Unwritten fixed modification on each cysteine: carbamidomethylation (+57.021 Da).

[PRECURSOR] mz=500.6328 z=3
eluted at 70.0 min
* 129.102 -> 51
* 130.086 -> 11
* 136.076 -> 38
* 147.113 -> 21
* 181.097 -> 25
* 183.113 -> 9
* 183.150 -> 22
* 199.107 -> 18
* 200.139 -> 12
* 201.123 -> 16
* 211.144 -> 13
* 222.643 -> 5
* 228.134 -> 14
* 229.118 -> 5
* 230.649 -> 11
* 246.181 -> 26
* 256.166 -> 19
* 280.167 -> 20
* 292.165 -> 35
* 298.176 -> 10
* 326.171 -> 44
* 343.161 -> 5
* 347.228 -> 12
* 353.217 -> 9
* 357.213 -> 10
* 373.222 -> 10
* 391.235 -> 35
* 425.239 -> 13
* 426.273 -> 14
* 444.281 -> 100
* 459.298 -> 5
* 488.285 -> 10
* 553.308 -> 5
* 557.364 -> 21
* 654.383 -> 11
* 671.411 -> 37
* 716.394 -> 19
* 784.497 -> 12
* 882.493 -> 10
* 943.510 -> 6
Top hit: YKVPLDLNLPTVK (99%)
Mods: none
Formula: C71H118N16O19
Monoisotopic mass: 1498.8759 Da
Precursor error: +0.4 ppm
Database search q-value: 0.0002
Source protein: Maltase (DPMN_083432, A0A9D3Y8W0)
Protein positions: 224-236
Residues the ladder does not order: Y1-K2, L5-D6
Matched peaks:
* 129.102 -> 51 [y1-H2O+]
* 130.086 -> 11 [y1-NH3+]
* 136.076 -> 38 [Y immonium]
* 147.113 -> 21 [y1+]
* 181.097 -> 25 [int PT-H2O]
* 183.113 -> 9 [int TV-H2O]
* 183.150 -> 22 [int PL-CO]
* 199.107 -> 18 [int PT]
* 200.139 -> 12 [int LN-CO]
* 201.123 -> 16 [int TV]
* 211.144 -> 13 [int PL]
* 222.643 -> 5 [y4++]
* 228.134 -> 14 [int LN]
* 229.118 -> 5 [int LD]
* 230.649 -> 11 [n/a]
* 246.181 -> 26 [y2+]
* 256.166 -> 19 [n/a]
* 280.167 -> 20 [int PTV-H2O]
* 292.165 -> 35 [b2+]
* 298.176 -> 10 [int PTV]
* 326.171 -> 44 [int PLD]
* 343.161 -> 5 [int DLN]
* 347.228 -> 12 [y3+]
* 353.217 -> 9 [n/a]
* 357.213 -> 10 [n/a]
* 373.222 -> 10 [b3-H2O+]
* 391.235 -> 35 [b3+]
* 425.239 -> 13 [int VPLD]
* 426.273 -> 14 [y4-H2O+]
* 444.281 -> 100 [y4+]
* 459.298 -> 5 [n/a]
* 488.285 -> 10 [b4+]
* 553.308 -> 5 [n/a]
* 557.364 -> 21 [y5+]
* 654.383 -> 11 [y6-NH3+]
* 671.411 -> 37 [y6+]
* 716.394 -> 19 [b6+]
* 784.497 -> 12 [y7+]
* 882.493 -> 10 [y8-NH3+]
* 943.510 -> 6 [b8+]

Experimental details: The origin of the sample is Dreissena polymorpha. Digestion enzyme: trypsin. Spectra from Q Exactive HF.